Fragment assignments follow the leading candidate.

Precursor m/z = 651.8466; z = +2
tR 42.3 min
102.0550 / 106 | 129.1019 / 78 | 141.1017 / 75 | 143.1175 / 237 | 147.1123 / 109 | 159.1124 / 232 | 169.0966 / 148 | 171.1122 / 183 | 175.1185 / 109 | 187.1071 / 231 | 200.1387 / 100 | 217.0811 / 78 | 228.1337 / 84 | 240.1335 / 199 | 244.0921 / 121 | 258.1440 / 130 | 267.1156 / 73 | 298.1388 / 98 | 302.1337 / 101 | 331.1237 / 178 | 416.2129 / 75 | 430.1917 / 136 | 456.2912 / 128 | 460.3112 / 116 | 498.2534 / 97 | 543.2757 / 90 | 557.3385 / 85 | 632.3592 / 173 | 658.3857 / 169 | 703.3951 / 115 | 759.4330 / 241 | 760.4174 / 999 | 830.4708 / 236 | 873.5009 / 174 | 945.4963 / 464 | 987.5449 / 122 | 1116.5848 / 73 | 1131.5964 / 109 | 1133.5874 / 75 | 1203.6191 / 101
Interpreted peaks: 147.11 y1; 460.31 y4; 632.36 y6; 703.40 y7; 760.42 y8; 873.50 y9; 987.54 y10; 1116.58 y11; 1203.62 y12; 187.11 b2; 430.19 b4; 543.28 b5; 129.10 y1-H2O; 169.10 b2-H2O; 298.14 b3-H2O; 159.11 a2; 143.12 int IG-CO; 171.11 int IG; 200.14 int NI-CO; 217.08 int SE; 228.13 int NI; 244.09 int EN; 331.12 int SEN; 102.06 imm E
Proposed peptide: VSENIGAGDSLLK (99%)
Mods: none; Molecular formula: C55H95N15O21; Explained intensity: 63%; Source protein: Protein LZIC-like (LOC116291430, A0A6P8HHN3); Order taken from the database: G8-D9, S10-L12

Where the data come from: The sample was taken from Actinia fragacea. Recorded for this sample: material: nematocysts; extract: SDT buffer protein extract, trypsin digest. The protease used was trypsin. The peptides were measured on Q Exactive HF.